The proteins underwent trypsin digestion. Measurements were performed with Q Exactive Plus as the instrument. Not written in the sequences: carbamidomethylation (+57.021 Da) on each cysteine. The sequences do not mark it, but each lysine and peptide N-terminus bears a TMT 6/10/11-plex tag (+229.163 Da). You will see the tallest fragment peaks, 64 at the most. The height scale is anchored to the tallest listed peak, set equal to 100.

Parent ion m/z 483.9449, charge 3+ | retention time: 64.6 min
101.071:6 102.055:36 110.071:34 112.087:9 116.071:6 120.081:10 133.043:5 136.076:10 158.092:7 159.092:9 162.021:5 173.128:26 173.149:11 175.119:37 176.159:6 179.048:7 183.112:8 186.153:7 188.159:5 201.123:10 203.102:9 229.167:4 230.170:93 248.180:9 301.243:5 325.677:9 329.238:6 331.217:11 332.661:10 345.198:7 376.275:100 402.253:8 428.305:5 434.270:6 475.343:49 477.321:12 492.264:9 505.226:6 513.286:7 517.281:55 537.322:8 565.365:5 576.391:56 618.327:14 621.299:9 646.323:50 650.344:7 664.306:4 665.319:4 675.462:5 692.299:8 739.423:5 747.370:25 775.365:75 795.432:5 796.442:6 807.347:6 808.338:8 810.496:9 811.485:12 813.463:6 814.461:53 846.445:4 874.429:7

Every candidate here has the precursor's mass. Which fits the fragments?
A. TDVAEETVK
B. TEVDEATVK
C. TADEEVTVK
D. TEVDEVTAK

C
Compare the matched b and y ions: 5 for A, 5 for B, 10 for C and 2 for D.

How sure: near certain, 99%
Ions assigned: {"y_1": 376.28, "intact tag": 230.17, "b_5": 775.37, "y_3": 576.39, "b_3": 517.28, "b_4": 646.32, "y_2": 475.34, "imm(E)": 102.06, "a_5": 747.37, "a_4": 618.33, "b_1": 331.22, "b_2": 402.25, "b_6": 874.43, "y_4": 675.46, "a_6": 846.45}